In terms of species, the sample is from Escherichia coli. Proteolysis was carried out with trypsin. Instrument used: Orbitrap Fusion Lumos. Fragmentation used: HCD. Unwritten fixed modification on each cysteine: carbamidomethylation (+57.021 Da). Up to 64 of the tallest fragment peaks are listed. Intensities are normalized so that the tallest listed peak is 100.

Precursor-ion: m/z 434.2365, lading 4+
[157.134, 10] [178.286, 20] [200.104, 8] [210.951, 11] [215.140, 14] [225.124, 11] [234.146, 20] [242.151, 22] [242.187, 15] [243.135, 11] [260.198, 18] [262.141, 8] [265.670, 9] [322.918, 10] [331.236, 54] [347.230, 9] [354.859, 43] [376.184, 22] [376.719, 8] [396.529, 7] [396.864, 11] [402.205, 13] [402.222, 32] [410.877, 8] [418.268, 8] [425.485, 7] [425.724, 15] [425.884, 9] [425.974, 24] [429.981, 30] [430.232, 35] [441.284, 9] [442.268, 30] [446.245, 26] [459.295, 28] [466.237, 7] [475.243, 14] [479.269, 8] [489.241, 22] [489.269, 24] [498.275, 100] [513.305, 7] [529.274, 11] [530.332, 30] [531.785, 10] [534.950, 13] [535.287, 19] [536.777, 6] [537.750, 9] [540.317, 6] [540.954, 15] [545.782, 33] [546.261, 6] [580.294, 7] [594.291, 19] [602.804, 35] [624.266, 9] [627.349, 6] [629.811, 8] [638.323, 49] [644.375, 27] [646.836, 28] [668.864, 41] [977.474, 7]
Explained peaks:
y2	260.198
y3	331.236
y4	459.295
y5	530.332
y5++	265.670
y6	644.375
y15+++	540.954
b2	243.135
b5	624.266
b9	977.474
b9++	489.241
b10++	545.782
b11++	602.804
b11+++	402.205
b12++	638.323
b12+++	425.884
y2-H2O	242.187
y4-H2O	441.284
y4-NH3	442.268
y5-NH3	513.305
y6-NH3	627.349
b2-H2O	225.124
b10-H2O++	536.777
b11-NH3++	594.291
b12-NH3++	629.811
a2	215.140
parent-NH3++++	429.981
internal AQ	200.104
internal GAL	242.151
parent-NH3++++ iso1	430.232
ID: IEEHDKPGALNAQALK
Probability correct: 99%
Lower-ranked matches: n/a
Modified residues: none
Formula: C75H124N22O25
Share of listed intensity explained: 49%
Bonds covered: 9 of 15
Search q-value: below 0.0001